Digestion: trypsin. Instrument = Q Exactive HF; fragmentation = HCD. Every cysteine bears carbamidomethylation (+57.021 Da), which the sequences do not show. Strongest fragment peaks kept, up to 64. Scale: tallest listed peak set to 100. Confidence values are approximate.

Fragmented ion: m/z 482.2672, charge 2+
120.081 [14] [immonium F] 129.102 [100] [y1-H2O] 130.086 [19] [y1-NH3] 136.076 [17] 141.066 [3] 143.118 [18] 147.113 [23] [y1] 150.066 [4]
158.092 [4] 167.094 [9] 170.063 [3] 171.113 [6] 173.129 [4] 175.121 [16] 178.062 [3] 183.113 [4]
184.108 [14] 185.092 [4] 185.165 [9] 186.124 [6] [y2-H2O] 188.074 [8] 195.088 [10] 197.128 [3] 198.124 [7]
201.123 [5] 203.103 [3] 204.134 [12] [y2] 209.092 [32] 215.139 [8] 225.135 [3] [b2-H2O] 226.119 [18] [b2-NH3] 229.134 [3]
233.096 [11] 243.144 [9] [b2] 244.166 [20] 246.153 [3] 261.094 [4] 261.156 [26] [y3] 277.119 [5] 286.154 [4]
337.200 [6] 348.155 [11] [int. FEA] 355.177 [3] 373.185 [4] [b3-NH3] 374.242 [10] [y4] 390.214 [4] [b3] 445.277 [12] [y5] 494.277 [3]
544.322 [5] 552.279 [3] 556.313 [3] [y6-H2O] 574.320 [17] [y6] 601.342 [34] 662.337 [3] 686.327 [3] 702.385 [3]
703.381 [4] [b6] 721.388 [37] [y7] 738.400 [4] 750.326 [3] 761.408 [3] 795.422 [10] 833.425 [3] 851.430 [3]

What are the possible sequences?
1) NKFEALGGK (confident, 99%)

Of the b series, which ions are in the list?
b2, b3 and b6.

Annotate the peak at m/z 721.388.
The peak at m/z 721.388 comes from y7, that is, the last 7 residues (FEALGGK), charge 1+.

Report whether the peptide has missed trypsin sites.
It contains 1, located after K2.

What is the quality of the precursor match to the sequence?
From the calculated m/z, 482.2665, an error of +1.4 ppm follows.